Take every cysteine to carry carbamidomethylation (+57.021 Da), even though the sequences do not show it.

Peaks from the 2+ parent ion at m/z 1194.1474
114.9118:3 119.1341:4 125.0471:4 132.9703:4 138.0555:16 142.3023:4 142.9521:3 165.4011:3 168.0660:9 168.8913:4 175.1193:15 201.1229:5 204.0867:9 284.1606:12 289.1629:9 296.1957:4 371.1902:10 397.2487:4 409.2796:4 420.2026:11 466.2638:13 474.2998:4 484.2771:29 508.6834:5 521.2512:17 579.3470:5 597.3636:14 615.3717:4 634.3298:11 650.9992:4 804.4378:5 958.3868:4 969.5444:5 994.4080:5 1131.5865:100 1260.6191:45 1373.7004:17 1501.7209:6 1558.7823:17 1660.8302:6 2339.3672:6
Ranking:
* STLLSLLTGQLEPTEGIITMNR (0.98)
Modified residues: none
Chemical formula: C103H179N27O35S
Calculated monoisotopic mass: 2386.2778 Da
Precursor mass error: +1.0 ppm
Intensity explained: 71%
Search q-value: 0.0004
Species: Trypanosoma brucei
Measured neutral mass: 2386.280 Da
Ions assigned: y1 = 175.1193 | y2 = 289.1629 | y3 = 420.2026 | y4 = 521.2512 | y5 = 634.3298 | y7 = 804.4378 | y10 = 1131.5865 | y11 = 1260.6191 | y12 = 1373.7004 | y14 = 1558.7823 | b6 = 615.3717 | b3-H2O = 284.1606 | b4-H2O = 397.2487 | b5-H2O = 484.2771 | b6-H2O = 597.3636 | LS internal = 201.1229 | QLE internal = 371.1902

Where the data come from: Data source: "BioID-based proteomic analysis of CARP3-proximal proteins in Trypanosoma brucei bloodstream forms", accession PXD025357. Organism: Trypanosoma brucei. Sample conditions: material: cells; time: bloodstream form. The peptides come from proteins digested with trypsin. Instrument: Q Exactive. Charge deconvolution was applied to those fragments whose charge was readable.